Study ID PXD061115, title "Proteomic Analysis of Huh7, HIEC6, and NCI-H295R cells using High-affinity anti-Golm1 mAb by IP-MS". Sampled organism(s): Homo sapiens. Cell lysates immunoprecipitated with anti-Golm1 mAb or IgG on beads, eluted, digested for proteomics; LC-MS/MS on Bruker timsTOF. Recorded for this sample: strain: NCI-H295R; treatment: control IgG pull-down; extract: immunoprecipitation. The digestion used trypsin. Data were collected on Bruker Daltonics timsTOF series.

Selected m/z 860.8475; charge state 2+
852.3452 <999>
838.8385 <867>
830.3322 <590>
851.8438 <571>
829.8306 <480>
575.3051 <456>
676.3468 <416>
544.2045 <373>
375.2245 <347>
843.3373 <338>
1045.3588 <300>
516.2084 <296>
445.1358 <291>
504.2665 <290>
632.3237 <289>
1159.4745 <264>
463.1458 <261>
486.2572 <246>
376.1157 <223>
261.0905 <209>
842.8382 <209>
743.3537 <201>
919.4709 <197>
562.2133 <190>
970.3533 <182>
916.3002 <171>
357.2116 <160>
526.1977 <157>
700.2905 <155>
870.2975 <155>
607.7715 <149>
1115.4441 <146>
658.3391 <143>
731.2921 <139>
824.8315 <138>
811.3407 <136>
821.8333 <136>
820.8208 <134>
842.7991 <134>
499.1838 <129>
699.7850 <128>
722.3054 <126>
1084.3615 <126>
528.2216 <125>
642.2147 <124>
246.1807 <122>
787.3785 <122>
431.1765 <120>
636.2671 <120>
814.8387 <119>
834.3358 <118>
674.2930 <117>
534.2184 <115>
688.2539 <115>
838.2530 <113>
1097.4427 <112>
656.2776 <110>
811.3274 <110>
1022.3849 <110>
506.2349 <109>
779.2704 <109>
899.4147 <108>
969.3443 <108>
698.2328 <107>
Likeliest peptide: MEDSVGC(+57.02)LETAEEVK and an aluminium ion in place of three protons (+23.958 Da), position not fixed by the fragments, probability 0.90
From protein: Myosin-9 (MYH9, P35579) | Position in protein: 1373-1387 | Species: Homo sapiens
Peak identities: 246.1807 (y2), 261.0905 (b2), 357.2116 (y3-H2O), 375.2245 (y3), 376.1157 (b3), 431.1765 (internal EDSV), 445.1358 (b4-H2O), 463.1458 (b4), 486.2572 (y4-H2O), 504.2665 (y4), 534.2184 (a5), 544.2045 (b5-H2O), 562.2133 (b5), 575.3051 (y5), 658.3391 (y6-H2O), 676.3468 (y6), 722.3054 (y13-NH3²⁺), 779.2704 (b7), 811.3407 (y7-H2O), 851.8438 (parent-H2O²⁺), 852.3452 (parent-NH3²⁺), 1045.3588 (b9), 1159.4745 (y10)